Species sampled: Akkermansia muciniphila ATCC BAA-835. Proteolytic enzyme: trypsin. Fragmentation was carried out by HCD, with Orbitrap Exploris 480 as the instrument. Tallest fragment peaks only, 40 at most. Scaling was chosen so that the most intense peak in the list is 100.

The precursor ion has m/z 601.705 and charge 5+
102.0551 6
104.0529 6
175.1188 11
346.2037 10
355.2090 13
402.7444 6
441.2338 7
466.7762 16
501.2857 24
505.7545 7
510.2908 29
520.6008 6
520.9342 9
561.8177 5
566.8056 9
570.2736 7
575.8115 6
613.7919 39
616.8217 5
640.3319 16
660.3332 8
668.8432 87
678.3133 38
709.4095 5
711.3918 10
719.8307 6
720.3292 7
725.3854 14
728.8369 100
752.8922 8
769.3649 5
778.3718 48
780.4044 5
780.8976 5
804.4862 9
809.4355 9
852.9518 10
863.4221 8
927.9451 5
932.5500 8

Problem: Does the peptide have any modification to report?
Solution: Modifications to report: none.

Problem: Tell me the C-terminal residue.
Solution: Arginine (R)

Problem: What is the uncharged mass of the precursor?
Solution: Applying (m/z − 1.00728) × 5 yields 3003.489 Da.

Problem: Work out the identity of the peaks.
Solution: 175.1188 (y1+), 709.4095 (y5+), 355.2090 (y5++), 441.2338 (y7++), 505.7545 (y8++), 570.2736 (y9++), 613.7919 (y10++), 678.3133 (y11++), 728.8369 (y12++), 778.3718 (y13++), 863.4221 (y15++), 927.9451 (y16++), 346.2037 (b6++), 804.4862 (b7+), 402.7444 (b7++), 932.5500 (b8+), 466.7762 (b8++), 510.2908 (b9++), 575.8115 (b10++), 640.3319 (b11++), 668.8432 (b12++), 725.3854 (b13++), 719.8307 (y12-H2O++), 720.3292 (y12-NH3++), 769.3649 (y13-H2O++), 501.2857 (b9-H2O++), 566.8056 (b10-H2O++), 660.3332 (b12-NH3++), 102.0551 (E immonium), 104.0529 (M immonium)

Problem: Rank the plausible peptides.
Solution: RLVHNALQSMEGIVTESEEGDSRYKR
Estimated confidence: very high, 99%

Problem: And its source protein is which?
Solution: KH domain-containing protein (CXT95_09190, A0A2N8HZ16), residues 118 to 143.

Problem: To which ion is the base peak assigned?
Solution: m/z 728.8369 is due to y12++, that is, the last 12 residues (TESEEGDSRYKR), charge 2+.

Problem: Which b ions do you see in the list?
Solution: b6, b7, b8, b9, b10, b11, b12 and b13.

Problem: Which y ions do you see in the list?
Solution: y1, y5, y7, y8, y9, y10, y11, y12, y13, y15 and y16.